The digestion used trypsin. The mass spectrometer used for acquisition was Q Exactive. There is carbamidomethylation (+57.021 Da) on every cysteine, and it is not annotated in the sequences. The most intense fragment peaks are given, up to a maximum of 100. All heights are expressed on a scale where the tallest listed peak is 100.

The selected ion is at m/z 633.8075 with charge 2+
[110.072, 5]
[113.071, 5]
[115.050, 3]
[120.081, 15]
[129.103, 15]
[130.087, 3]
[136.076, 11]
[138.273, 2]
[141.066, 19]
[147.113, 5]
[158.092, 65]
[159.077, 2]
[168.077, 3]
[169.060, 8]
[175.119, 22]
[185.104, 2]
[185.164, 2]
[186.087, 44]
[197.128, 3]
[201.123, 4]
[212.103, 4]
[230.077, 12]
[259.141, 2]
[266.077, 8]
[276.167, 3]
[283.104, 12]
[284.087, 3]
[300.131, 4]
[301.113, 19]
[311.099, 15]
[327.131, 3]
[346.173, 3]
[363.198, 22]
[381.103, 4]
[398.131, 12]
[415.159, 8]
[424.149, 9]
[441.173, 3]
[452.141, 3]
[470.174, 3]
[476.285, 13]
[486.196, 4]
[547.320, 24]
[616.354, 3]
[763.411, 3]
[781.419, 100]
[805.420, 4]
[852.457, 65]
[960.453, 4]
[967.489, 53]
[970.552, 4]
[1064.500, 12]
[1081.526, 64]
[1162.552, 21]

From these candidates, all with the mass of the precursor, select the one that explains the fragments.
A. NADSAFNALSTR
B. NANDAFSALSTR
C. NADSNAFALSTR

The answer is B.

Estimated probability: 99%
Fragment matches:
| m/z | ion |
|---|---|
| 175.119 | y1 |
| 276.167 | y2 |
| 363.198 | y3 |
| 476.285 | y4 |
| 547.320 | y5 |
| 781.419 | y7 |
| 852.457 | y8 |
| 967.489 | y9 |
| 1081.526 | y10 |
| 186.087 | b2 |
| 300.131 | b3 |
| 415.159 | b4 |
| 486.196 | b5 |
| 259.141 | y2-NH3 |
| 346.173 | y3-NH3 |
| 763.411 | y7-H2O |
| 1064.500 | y10-NH3 |
| 168.077 | b2-H2O |
| 169.060 | b2-NH3 |
| 283.104 | b3-NH3 |
| 398.131 | b4-NH3 |
| 158.092 | a2 |
| 141.066 | internal SA-H2O |
| 159.077 | internal SA |
| 201.123 | internal LS |
| 230.077 | internal ND |
| 301.113 | internal AND |
| 120.081 | F immonium |